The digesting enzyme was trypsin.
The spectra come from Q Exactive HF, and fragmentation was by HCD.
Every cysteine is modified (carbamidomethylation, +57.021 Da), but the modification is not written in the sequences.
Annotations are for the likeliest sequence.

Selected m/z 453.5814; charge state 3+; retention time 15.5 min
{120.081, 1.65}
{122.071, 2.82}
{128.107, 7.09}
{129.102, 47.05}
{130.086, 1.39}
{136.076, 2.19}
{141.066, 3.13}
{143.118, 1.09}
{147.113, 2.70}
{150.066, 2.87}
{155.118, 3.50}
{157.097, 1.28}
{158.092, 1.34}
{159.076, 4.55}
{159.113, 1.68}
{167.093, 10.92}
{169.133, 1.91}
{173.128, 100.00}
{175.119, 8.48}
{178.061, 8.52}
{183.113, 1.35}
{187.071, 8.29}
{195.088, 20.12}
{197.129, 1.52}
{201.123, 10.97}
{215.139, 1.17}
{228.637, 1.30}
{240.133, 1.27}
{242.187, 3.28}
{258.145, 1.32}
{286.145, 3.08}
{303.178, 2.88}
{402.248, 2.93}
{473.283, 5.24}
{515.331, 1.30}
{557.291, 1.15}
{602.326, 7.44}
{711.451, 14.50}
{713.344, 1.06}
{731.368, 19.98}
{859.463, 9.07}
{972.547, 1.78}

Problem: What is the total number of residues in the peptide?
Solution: 12 residues in total.

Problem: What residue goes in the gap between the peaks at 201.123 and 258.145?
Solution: The two peaks differ by 57.022; this matches glycine (G), residue mass 57.021.

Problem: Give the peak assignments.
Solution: y1 (175.12), y2 (303.18), y3 (402.25), y4 (473.28), y5 (602.33), y6 (731.37), y7 (859.46), y8 (972.55), b2 (201.12), b3 (258.15), y1-NH3 (158.09), b2-H2O (183.11), b3-H2O (240.13), a2 (173.13), int. VG-CO (129.10), int. VG (157.10), int. GE-CO (159.08), int. GE (187.07), int. IK (242.19)

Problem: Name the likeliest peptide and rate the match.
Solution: TVGEIKEEAVQR
Match confidence: 99%